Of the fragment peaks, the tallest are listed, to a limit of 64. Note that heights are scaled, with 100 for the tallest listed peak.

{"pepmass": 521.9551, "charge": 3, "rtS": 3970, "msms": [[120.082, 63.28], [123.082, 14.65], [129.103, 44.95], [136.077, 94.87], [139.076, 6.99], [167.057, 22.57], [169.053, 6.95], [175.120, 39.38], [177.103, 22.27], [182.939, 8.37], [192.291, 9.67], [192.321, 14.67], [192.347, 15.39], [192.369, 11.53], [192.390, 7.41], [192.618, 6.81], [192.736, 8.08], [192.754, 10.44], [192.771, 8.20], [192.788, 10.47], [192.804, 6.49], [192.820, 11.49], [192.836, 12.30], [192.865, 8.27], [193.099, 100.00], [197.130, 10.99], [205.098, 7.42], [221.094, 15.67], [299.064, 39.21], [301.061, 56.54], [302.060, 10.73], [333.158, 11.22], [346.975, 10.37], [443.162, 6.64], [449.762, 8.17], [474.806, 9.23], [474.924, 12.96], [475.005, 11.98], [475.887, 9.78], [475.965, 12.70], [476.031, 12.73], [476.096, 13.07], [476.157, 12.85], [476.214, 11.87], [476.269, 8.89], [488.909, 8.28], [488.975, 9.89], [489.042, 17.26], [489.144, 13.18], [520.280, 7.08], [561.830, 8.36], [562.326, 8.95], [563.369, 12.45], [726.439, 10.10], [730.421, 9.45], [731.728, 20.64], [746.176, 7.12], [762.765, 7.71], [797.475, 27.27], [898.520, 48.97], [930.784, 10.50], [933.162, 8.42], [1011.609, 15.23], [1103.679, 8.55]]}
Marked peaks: [(120.08, "Imm-F"), (136.08, "Imm-Y"), (175.12, "y1"), (193.10, "a2"), (221.09, "b2"), (333.16, "internal GFQ"), (449.76, "y7^2"), (561.83, "y9-NH3^2"), (563.37, "y4"), (726.44, "y5"), (797.48, "y6"), (898.52, "y7"), (1011.61, "y8")]
Leading candidate: GYGFQITAYFLKR
Conf.: firm, 99%
Modified residues: none; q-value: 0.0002; From protein: Protein SLX4IP (SLX4IP, Q5VYV7); Species: Homo sapiens; Order not shown by the fragments: G1-Y2, G3-Q5, F10-K12

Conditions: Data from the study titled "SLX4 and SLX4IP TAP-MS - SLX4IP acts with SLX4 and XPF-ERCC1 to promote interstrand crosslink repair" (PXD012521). The sample material stems from Homo sapiens. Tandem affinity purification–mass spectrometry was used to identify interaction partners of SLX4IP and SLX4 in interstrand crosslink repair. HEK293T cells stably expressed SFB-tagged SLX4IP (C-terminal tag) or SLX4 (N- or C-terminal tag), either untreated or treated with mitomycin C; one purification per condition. Peptides were generated by digestion with trypsin. The fragmentation method was HCD, and the measurements were made on Q Exactive.